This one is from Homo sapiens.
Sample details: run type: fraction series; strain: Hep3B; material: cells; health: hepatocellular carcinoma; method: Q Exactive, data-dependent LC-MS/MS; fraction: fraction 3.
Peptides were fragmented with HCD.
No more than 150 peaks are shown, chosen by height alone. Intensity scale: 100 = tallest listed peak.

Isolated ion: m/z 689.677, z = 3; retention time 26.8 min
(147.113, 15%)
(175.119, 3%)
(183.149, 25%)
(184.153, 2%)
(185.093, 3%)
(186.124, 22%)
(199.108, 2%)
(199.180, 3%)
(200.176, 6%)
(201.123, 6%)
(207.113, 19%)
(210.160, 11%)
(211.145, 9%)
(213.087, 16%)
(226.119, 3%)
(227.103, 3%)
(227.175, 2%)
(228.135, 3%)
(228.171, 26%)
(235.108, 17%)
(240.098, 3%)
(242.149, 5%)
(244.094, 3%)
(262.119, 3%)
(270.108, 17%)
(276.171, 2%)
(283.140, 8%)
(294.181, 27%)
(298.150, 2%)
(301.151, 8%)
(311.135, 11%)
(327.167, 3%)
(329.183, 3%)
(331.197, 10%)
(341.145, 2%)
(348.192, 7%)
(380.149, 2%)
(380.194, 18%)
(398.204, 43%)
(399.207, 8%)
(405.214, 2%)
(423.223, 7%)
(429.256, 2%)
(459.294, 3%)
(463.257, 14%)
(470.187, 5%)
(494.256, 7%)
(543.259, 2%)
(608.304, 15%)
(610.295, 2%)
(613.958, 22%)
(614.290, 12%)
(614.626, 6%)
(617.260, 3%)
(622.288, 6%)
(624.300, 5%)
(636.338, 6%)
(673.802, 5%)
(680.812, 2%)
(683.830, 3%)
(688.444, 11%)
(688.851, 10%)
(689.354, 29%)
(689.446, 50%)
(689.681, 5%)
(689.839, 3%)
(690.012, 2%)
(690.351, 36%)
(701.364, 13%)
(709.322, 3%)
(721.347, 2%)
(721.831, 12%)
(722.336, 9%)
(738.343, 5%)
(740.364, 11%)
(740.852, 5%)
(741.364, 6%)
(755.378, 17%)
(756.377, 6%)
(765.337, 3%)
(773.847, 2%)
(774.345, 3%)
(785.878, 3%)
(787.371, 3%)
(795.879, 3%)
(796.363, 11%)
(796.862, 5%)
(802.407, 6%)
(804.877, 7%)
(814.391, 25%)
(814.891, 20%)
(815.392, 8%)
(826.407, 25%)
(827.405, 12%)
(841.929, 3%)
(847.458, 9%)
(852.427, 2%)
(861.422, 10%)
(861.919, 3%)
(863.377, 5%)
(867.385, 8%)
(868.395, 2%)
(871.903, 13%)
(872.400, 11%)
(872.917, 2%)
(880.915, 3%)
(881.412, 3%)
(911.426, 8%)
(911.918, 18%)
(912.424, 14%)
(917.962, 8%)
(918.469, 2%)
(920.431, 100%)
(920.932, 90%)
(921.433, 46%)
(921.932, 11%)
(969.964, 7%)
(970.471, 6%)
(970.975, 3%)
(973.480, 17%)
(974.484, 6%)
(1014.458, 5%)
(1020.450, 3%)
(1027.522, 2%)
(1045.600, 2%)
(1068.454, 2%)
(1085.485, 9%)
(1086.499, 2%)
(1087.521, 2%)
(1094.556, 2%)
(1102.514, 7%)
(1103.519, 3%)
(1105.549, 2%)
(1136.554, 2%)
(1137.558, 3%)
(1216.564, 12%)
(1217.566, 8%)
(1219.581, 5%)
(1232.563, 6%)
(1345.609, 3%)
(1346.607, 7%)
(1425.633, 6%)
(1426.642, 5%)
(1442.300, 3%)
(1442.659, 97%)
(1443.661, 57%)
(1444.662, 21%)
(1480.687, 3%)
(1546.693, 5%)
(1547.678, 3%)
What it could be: {"KVPDGKPENEFAFNAEFK": "almost certain"}
PTMs: none
Elemental formula: C95H139N23O29
Calculated mass: 2066.0109 Da
Matched intensity: 66%
Bond coverage: 17 of 17
Residues whose order the peaks leave open: none
Fragment annotation: 147.113 = y1, 185.093 = internal PD-28, 186.124 = internal GK, 199.108 = internal PE-28, 200.176 = a2, 210.160 = b2-18, 211.145 = b2-17, 213.087 = internal PD, 227.103 = internal PE, 228.171 = b2, 244.094 = internal EN, 262.119 = internal FN, 270.108 = internal PDG, 276.171 = y2-18, 294.181 = y2, 301.151 = internal DGK, 341.145 = internal PEN, 398.204 = internal PDGK, 399.207 = internal PDGK M+1, 405.214 = y3-18, 423.223 = y3, 470.187 = internal PENE, 494.256 = y4, 608.304 = y5, 613.958 = y16^3, 614.290 = y16^3 M+1, 614.626 = y16^3 M+2, 617.260 = internal PENEF, 624.300 = internal PDGKPE, 689.681 = precursor^3, 690.012 = precursor^3 M+1, 721.831 = y12^2, 722.336 = y12^2 M+1, 738.343 = y6-17, 755.378 = y6, 756.377 = y6 M+1, 785.878 = y13^2, 814.391 = y14^2, 814.891 = y14^2 M+1, 815.392 = y14^2 M+2, 826.407 = y7, 827.405 = y7 M+1, 871.903 = y15^2, 872.400 = y15^2 M+1, 911.426 = y16-18^2, 911.918 = y16-17^2, 912.424 = y16-17^2 M+1, 920.431 = y16^2, 920.932 = y16^2 M+1, 921.433 = y16^2 M+2, 921.932 = y16^2 M+3, 969.964 = y17^2, 970.471 = y17^2 M+1, 970.975 = y17^2 M+2, 973.480 = y8, 974.484 = y8 M+1, 1085.485 = y9-17, 1094.556 = b10, 1102.514 = y9, 1103.519 = y9 M+1, 1216.564 = y10, 1217.566 = y10 M+1, 1345.609 = y11, 1425.633 = y12-17, 1426.642 = y12-17 M+1, 1442.659 = y12, 1443.661 = y12 M+1, 1444.662 = y12 M+2